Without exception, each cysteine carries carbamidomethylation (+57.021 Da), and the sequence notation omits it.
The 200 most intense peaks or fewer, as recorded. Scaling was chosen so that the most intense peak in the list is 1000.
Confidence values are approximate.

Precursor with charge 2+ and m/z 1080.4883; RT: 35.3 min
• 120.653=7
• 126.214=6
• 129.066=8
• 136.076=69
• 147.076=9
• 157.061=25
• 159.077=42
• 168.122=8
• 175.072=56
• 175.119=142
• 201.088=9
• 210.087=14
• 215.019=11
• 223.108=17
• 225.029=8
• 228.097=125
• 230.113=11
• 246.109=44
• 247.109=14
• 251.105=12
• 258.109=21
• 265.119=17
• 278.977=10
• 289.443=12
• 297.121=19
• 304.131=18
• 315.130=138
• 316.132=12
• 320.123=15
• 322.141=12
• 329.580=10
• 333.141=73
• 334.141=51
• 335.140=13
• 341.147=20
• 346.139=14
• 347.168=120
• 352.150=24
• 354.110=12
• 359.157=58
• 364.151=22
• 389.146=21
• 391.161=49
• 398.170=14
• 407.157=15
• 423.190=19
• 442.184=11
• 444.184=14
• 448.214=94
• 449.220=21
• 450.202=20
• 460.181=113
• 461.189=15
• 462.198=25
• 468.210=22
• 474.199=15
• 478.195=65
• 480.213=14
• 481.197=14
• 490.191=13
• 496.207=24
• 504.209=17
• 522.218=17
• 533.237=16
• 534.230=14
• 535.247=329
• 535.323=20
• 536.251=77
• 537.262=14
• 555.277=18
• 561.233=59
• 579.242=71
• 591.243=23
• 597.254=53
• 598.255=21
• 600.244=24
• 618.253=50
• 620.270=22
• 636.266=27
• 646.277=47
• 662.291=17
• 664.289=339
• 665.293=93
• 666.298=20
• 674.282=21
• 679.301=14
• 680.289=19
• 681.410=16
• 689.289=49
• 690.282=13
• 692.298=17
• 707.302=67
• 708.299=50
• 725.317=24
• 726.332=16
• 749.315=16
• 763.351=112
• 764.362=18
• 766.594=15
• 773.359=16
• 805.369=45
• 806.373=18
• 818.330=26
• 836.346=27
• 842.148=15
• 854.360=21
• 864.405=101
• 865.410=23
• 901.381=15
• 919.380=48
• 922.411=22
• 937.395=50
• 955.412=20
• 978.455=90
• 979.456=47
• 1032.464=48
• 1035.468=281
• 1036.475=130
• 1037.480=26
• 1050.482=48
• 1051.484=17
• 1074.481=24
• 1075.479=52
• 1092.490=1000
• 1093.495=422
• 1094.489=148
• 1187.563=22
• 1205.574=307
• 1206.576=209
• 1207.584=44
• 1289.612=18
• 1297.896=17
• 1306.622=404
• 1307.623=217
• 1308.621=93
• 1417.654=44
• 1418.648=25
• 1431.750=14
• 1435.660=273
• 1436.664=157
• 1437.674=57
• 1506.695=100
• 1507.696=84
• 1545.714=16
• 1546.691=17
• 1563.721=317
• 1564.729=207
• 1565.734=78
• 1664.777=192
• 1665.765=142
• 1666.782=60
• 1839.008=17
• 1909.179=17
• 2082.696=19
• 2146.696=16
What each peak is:
175.119 → y1
347.168 → y3
448.214 → y4
535.247 → y5
664.289 → y6
763.351 → y7
864.405 → y8
978.455 → y9
1035.468 → y10
1092.490 → y11
1205.574 → y12
1306.622 → y13
1435.660 → y14
1506.695 → y15
1563.721 → y16
1664.777 → y17
175.072 → b2
246.109 → b3
333.141 → b4
496.207 → b5
597.254 → b6
725.317 → b8
854.360 → b9
955.412 → b10
646.277 → y6-H2O
1074.481 → y11-H2O
1075.479 → y11-NH3
1187.563 → y12-H2O
1289.612 → y13-NH3
1417.654 → y14-H2O
1545.714 → y16-H2O
1546.691 → y16-NH3
773.359 → y16-H2O^2+
157.061 → b2-H2O
228.097 → b3-H2O
315.130 → b4-H2O
478.195 → b5-H2O
579.242 → b6-H2O
636.266 → b7-H2O
707.302 → b8-H2O
836.346 → b9-H2O
937.395 → b10-H2O
1050.482 → b11-H2O
147.076 → a2
468.210 → a5
129.066 → int. GA
159.077 → int. SA
201.088 → int. AE
223.108 → int. SY-CO
230.113 → int. TGA
247.109 → int. YT-H2O
251.105 → int. SY
258.109 → int. GAE
265.119 → int. YT
304.131 → int. ASY-H2O
322.141 → int. ASY
334.141 → int. SYT-H2O
352.150 → int. SYT
359.157 → int. TGAE
423.190 → int. ASYT
136.076 → immonium Y
316.132 → b4-H2O M+1
335.140 → int. SYT-H2O M+1
449.220 → y4 M+1
536.251 → y5 M+1
598.255 → b6 M+1
665.293 → y6 M+1
666.298 → y6 M+2
708.299 → b8-H2O M+1
865.410 → y8 M+1
979.456 → y9 M+1
1036.475 → y10 M+1
1037.480 → y10 M+2
1051.484 → b11-H2O M+1
1093.495 → y11 M+1
1094.489 → y11 M+2
1206.576 → y12 M+1
1207.584 → y12 M+2
1307.623 → y13 M+1
1308.621 → y13 M+2
1418.648 → y14-H2O M+1
1436.664 → y14 M+1
1437.674 → y14 M+2
1507.696 → y15 M+1
1564.729 → y16 M+1
1565.734 → y16 M+2
Best candidate: SSASYTGAETLGGNTVESTGDR [99%]
Modifications: none | Mass error: +0.3 ppm | Matched intensity: 84% | Bonds covered: 19 of 21 | From protein: Tumor necrosis factor receptor superfamily member 27 (EDA2R, Q9HAV5) | Observed mass: 2158.962 Da

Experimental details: The sample was obtained from Homo sapiens. Fragmentation by HCD.